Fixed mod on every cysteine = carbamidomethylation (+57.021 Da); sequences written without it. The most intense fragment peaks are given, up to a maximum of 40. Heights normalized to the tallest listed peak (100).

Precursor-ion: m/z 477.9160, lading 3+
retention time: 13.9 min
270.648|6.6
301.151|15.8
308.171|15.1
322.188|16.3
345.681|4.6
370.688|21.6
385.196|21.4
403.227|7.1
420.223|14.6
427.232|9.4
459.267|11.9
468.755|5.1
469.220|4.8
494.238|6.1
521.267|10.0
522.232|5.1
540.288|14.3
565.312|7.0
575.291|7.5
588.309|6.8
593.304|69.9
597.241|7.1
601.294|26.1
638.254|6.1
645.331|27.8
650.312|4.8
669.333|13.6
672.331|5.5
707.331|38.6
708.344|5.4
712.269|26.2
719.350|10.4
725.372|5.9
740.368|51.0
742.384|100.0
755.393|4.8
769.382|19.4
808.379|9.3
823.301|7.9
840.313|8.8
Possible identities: {"VHAVEGPPGENGLR": 0.90}
Formula: C61H98N20O20
Share of listed intensity explained: 40%
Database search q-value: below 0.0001
Protein: Uncharacterized protein (MXAN_0745, Q1DEB2)
Position in protein: 47-60
Taxon: Myxococcus xanthus
Precursor neutral mass: 1430.726 Da
Fragment matches:
y4	459.267
y5	588.309
y6	645.331
y7	742.384
y8++	420.223
b3	308.171
b6	593.304
b7++	345.681
b6-H2O	575.291
a6	565.312

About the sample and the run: The analysed material came from Myxococcus xanthus DK 1622. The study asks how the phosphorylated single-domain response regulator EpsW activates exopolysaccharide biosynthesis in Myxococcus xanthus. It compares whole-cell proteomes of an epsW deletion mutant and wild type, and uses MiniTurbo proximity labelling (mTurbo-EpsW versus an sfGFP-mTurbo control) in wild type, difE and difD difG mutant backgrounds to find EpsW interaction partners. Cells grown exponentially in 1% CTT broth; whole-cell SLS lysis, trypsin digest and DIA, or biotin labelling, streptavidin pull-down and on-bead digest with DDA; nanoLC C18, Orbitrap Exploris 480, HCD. Experimental condition: strain: DK1622 background; material: cells. Proteins were subjected to digestion with trypsin. Precursors were fragmented using HCD; instrument: Orbitrap Exploris 480.